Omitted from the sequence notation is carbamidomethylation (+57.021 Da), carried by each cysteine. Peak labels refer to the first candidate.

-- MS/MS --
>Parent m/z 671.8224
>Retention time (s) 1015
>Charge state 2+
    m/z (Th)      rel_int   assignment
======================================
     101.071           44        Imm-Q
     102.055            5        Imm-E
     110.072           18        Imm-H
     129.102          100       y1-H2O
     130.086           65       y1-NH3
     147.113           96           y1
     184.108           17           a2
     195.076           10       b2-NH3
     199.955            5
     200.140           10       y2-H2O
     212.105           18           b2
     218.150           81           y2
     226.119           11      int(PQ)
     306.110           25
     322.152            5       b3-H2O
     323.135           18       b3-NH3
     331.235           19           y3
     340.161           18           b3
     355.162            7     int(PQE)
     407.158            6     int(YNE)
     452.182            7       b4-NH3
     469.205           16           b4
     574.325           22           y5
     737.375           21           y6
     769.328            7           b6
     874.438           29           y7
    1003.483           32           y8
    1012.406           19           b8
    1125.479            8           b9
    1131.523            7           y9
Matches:
- NPQEHYNELAK (confident)
Modified residues: none
Formula: C58H87N17O20
Calculated mass: 1341.6313 Da
Mass error: -0.8 ppm
Explained intensity: 96%
Backbone bonds with an ion: 8 of 10
Species: Escherichia coli

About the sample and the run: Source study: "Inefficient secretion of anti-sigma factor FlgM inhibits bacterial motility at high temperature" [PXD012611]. Species sampled: Escherichia coli. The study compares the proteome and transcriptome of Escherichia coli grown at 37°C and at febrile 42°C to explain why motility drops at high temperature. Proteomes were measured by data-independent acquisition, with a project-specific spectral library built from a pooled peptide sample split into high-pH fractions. Sample details: run type: fraction series; material: cells; pool: peptides of all growth temperatures (37°C and 42°C); extract: high pH reversed-phase peptide fraction. Digestion protease: trypsin. Tandem mass spectra were obtained on Q Exactive.